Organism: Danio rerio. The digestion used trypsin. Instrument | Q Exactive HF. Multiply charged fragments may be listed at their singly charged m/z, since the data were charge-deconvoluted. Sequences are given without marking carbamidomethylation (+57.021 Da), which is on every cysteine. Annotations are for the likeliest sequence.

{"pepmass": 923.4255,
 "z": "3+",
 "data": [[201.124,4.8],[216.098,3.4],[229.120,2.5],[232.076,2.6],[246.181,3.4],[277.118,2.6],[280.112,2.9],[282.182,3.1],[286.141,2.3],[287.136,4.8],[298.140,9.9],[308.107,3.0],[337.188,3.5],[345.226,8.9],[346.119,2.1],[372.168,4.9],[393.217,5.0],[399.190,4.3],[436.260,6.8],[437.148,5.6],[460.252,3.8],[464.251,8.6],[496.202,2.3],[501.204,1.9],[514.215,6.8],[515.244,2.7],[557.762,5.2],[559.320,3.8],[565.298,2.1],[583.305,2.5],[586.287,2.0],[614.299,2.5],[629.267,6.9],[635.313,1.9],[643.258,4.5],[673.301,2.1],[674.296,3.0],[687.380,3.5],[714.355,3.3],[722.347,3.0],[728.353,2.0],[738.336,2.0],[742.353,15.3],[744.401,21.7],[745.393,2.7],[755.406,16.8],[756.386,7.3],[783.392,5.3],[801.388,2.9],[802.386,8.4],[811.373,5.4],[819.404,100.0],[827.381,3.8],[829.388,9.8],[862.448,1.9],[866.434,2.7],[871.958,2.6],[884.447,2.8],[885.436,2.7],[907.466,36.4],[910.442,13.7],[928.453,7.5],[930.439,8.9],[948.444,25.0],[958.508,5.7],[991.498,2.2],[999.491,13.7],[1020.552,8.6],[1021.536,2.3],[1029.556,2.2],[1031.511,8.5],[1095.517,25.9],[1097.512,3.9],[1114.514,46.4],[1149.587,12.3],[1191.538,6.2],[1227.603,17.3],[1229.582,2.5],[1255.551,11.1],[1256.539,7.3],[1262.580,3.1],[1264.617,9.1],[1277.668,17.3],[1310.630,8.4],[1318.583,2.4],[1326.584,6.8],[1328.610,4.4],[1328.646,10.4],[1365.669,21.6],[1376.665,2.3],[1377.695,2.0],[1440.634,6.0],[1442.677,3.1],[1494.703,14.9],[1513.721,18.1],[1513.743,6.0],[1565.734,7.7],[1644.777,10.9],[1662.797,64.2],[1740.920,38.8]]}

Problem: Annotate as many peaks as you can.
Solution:
y7: 819.40
b10: 1114.51
y9: 1095.52
y8: 948.44
b14: 1513.72
b11: 1227.60
y7-CH4SO: 755.41
b6: 742.35
b9: 999.49
b8-H2O: 910.44
y10: 1255.55
b12: 1328.65
b7: 829.39
y8-H2O: 930.44
y9-CH4SO: 1031.51
b12-H2O: 1310.63
y7-NH3: 802.39
b8: 928.45
b5: 629.27
y11: 1326.58
y10-CH4SO: 1191.54
y12: 1440.63
internal-CFE: 437.15
b7-H2O: 811.37
b10^2+: 557.76
y3: 393.22
b3: 372.17
internal-TNA: 287.14
internal-LS: 201.12
y2: 246.18
internal-TN: 216.10
a6: 714.36
b13: 1442.68
y11-CH4SO: 1262.58
internal-CF: 308.11
y6: 722.35
y7-H2O: 801.39
internal-CF-CO: 280.11
y8-CH4SO: 884.45
internal-FE: 277.12
internal-AC: 232.08
b11^2+: 614.30
internal-DI: 229.12
internal-VAD: 286.14
internal-PSNQM[Oxidation]V: 673.30
internal-NAC: 346.12
b4: 501.20
y5: 635.31

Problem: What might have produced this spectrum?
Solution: AYHEQLSVADITNACFEPSNQM[Oxidation]VK
Estimated confidence: very strong

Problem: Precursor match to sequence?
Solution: Error -1.3 ppm vs. calculated m/z 923.4267.

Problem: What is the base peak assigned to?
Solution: At m/z 819.404 the ion is y7, which denotes the last 7 residues (PSNQMVK), charge 1+.

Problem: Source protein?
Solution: Tubulin alpha chain (tuba8l5, D1MCG5), residues 309 to 332 (not unique: other genes encoding it, 1).